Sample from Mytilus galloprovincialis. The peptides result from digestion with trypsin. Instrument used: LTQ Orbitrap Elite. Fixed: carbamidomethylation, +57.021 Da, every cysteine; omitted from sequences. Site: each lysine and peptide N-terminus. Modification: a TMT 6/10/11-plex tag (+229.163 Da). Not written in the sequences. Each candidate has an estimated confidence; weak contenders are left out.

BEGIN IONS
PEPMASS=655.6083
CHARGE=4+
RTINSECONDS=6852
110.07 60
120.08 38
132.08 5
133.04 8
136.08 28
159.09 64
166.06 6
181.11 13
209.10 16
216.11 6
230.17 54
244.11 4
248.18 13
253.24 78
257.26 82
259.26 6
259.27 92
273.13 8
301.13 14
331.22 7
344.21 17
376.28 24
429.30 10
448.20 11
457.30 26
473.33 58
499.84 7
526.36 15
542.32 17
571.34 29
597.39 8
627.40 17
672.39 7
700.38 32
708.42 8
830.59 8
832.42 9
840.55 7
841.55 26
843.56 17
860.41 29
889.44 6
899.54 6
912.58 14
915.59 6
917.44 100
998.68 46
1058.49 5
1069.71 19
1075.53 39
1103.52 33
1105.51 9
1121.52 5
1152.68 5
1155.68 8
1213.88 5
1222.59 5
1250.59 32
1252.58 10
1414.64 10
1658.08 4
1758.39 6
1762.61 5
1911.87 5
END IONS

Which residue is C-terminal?
Lysine, symbol K.

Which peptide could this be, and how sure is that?
NINECGWFYHAPAKPK (confidence 0.99)

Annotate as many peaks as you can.
Imm-H at 110.07, Imm-F at 120.08, Imm-C(cam) at 133.04, Imm-Y at 136.08, Imm-W at 159.09, internal-HA-CO at 181.11, internal-HA at 209.10, internal-GW-CO at 216.11, intact tag at 230.17, internal-GW at 244.11, internal-YH-CO at 273.13, internal-YH at 301.13, b1 at 344.21, y1 at 376.28, a2 at 429.30, internal-FYH at 448.20, b2 at 457.30, y2 at 473.33, y5^2 at 499.84, internal-PAK at 526.36, b3 at 571.34, internal-APAK at 597.39, a4 at 672.39, b4 at 700.38, y3 at 830.59, a5 at 832.42, b5 at 860.41, a6 at 889.44, b6 at 917.44, y5 at 998.68, y6 at 1069.71, a7 at 1075.53, b7 at 1103.52, a8 at 1222.59, b8 at 1250.59

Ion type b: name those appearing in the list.
b1, b2, b3, b4, b5, b6, b7 and b8.

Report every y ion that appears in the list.
y1, y2, y3, y5 and y6.